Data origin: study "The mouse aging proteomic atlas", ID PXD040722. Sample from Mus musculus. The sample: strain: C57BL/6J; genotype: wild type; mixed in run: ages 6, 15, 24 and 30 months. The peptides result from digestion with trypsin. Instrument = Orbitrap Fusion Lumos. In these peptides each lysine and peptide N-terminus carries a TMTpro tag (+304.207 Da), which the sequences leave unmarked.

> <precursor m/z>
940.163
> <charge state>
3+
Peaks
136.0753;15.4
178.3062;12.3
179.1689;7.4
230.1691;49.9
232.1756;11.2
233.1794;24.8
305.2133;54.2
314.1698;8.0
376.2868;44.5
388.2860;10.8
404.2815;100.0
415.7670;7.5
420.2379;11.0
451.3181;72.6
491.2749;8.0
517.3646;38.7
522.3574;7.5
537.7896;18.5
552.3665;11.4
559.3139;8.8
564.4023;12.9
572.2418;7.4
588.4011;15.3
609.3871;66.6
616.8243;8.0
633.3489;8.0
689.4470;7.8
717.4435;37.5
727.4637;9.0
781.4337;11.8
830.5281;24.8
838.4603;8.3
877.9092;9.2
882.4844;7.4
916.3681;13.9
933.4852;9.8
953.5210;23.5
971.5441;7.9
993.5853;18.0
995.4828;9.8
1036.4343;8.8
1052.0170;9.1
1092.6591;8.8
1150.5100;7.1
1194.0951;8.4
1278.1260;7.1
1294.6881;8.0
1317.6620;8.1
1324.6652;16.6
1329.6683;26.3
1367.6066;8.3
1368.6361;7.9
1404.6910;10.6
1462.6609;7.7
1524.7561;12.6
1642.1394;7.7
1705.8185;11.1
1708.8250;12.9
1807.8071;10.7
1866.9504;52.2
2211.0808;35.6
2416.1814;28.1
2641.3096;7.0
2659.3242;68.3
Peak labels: 404.28 b1, 451.32 y1, 609.39 y3, 305.21 whole tag, 376.29 a1, 517.36 b2, 717.44 b4, 830.53 b5, 953.52 y7, 993.59 b6, 136.08 Y immonium, 588.40 b3, 1524.76 y12, 781.43 y5, 552.37 y2, 933.49 b14^2, 1092.66 b7, 314.17 int LAE, 689.45 a4, 882.48 y6
Sequence: VLAELYVSDREGNDATGDGTK
Conf.: 99%
Also possible: none
Formula: C108[13C]14H198N28[15N]4O43 | Calculated mass: 2817.4642 Da | Explained intensity: 48% | Bonds covered: 14 of 20 | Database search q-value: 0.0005